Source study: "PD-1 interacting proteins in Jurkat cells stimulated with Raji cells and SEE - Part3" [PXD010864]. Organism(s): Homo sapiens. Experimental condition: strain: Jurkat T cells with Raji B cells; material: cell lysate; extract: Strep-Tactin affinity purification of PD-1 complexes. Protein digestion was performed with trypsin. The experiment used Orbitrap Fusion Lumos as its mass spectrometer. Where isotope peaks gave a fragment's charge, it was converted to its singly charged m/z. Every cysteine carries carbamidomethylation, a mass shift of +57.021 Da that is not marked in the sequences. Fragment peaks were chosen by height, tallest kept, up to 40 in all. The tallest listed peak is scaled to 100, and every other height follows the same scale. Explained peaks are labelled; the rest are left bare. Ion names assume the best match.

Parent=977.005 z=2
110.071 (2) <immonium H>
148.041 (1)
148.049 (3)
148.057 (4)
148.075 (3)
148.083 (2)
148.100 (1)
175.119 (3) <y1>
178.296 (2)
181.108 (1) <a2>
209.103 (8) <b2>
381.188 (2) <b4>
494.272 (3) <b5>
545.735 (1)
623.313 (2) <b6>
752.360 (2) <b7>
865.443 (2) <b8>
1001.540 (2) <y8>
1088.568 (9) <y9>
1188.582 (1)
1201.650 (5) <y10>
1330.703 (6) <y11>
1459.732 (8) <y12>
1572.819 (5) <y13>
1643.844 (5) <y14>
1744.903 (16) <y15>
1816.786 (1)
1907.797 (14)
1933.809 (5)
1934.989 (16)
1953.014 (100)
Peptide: HATALEELSEQLEQAKR
Match probability: 99%
Modifications: none | Monoisotopic mass: 1951.9963 Da | Share of listed intensity explained: 34% | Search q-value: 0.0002 | Source protein: Myosin-10 (MYH10, P35580) | Organism: Homo sapiens | Neutral mass: 1951.995 Da